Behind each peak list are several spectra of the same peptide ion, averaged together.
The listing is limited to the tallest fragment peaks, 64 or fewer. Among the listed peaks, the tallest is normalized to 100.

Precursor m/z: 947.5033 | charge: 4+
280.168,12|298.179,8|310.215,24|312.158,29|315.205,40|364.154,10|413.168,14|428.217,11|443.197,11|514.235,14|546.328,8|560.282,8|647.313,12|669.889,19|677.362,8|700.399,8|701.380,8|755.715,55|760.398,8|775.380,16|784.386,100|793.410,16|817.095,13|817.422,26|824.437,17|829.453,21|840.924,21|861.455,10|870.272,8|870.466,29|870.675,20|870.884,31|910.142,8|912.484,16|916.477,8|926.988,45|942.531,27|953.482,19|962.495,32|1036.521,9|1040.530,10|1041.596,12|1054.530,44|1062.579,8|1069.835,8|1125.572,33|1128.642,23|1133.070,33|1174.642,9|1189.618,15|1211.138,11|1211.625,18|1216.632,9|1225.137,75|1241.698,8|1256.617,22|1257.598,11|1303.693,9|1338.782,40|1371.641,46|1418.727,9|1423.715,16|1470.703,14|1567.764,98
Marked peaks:
315.21,y3
700.40,y7
829.45,y8
942.53,y9
1041.60,y10
1128.64,y11
1241.70,y12
1338.78,y13
669.89,y13(2+)
912.48,b8
870.47,b14(2+)
926.99,b15(2+)
1133.07,b19(2+)
755.72,b19(3+)
1189.62,b20(2+)
793.41,b20(3+)
1225.14,b21(2+)
817.10,b21(3+)
298.18,y3-17
861.46,b14-18(2+)
1216.63,b21-17(2+)
413.17,internal-PEAD
817.42,b21(3+) M+1
Proposed peptide: LIDIRDADEYLREHIPEADLAPLSVLEQSGLPAK
Assignment confidence: strong
Formula: C168H272N44O55
Calculated mass: 3785.9840 Da
Intensity explained: 41%
Protein: Thiosulfate sulfurtransferase YgaP (ygaP, P55734)
Protein positions: 21-54
Taxon: Escherichia coli

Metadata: This sample is of Escherichia coli origin. Fragmentation by HCD.